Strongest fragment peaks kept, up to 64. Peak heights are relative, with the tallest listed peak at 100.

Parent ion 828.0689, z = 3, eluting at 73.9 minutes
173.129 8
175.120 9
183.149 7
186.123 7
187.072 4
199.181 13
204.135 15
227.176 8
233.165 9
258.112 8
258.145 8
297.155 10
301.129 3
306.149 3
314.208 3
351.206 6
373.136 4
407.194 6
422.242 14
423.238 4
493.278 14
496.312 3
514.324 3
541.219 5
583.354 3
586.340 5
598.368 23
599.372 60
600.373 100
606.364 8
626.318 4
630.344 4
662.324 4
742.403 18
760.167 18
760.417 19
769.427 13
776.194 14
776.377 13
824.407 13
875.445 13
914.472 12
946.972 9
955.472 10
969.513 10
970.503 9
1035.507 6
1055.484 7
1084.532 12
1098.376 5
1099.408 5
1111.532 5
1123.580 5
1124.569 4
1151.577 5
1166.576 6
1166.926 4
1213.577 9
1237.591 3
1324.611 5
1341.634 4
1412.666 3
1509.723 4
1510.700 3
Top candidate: LLSTVDQESPAQEDAEYLAFQK
Conf.: 99%
Other contenders: n/a
Mods: none | Elemental formula: C109H168N26O40 | Precursor error: -2.5 ppm | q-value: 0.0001 | Species: Mus musculus
Annotation: 422.242 [y3 +FQK], 493.278 [y4 +A], 606.364 [y5 +L], 769.427 [y6 +Y], 969.513 [y8 +AE], 1084.532 [y9 +D], 1213.577 [y10 +E], 1341.634 [y11 +Q], 1412.666 [y12 +A], 1509.723 [y13 +P], 227.176 [b2 +LL], 314.208 [b3 +S], 514.324 [b5 +TV], 258.145 [y2-NH3], 1324.611 [y11-NH3], 496.312 [b5-H2O], 955.472 [b9-H2O], 199.181 [a2], 297.155 [internal PAQ], 373.136 [internal DQE]

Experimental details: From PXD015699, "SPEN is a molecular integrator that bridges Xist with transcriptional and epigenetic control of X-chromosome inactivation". The sample derives from Mus musculus. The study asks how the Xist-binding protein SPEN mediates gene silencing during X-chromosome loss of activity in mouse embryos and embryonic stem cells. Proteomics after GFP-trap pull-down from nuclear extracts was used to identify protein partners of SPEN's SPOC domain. Sample conditions: material: nuclear extract; extract: GFP-trap immunoprecipitate. Protease for the digest: trypsin. Fragment spectra were generated by HCD and measured on Q Exactive HF-X.